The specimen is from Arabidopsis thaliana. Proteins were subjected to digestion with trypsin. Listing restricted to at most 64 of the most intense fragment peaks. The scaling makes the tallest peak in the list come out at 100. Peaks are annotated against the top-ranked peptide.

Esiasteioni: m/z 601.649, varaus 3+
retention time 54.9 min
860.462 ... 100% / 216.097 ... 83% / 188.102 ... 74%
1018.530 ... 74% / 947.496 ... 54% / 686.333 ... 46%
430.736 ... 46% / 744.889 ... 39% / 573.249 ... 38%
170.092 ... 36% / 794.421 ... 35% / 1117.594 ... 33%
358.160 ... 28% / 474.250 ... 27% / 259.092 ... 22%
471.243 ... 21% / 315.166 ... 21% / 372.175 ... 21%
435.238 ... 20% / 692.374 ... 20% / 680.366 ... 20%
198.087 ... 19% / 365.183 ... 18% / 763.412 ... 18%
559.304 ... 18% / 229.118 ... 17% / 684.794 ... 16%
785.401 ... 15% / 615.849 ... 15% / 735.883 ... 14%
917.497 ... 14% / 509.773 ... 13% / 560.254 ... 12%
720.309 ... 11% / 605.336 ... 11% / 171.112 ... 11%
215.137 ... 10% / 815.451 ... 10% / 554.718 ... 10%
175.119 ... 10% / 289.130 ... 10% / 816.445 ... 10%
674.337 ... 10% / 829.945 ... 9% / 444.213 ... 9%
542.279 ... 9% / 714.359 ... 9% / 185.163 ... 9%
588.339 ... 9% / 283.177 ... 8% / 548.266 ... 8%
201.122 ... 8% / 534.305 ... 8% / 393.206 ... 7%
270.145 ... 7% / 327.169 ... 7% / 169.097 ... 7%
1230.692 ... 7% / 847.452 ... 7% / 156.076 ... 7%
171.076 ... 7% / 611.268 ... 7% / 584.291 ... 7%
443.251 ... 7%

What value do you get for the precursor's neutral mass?
1801.925 Da. Working: subtract the proton mass 1.00728 from the m/z, then multiply by 3.

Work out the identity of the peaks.
169.097  int PA
171.112  int AV
188.102  a2
198.087  b2-H2O
201.122  int VE-CO
216.097  b2
229.118  int VE
259.092  int EE
289.130  int C[+57.0215]K
315.166  b3
358.160  int VEE
372.175  int EEI
430.736  y8(2+)
435.238  y3
444.213  b4
471.243  int VEEI
474.250  y9(2+)
509.773  y10(2+)
534.305  y4
559.304  y11(2+)
573.249  b5
615.849  y12(2+)
680.366  y13(2+)
686.333  b6
692.374  y6
735.883  y14-H2O(2+)
744.889  y14(2+)
763.412  y7
785.401  b7
794.421  y15(2+)
829.945  y16(2+)
860.462  y8
947.496  y9
1018.530  y10
1117.594  y11
1230.692  y12

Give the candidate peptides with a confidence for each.
  [+57.0215]-SAVEEIVASPASAVC[+57.0215]KK, fairly confident, 90%

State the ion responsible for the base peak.
Ion: y8. m/z: 860.462. Corresponds to the last 8 residues (PASAVCKK), charge 1+.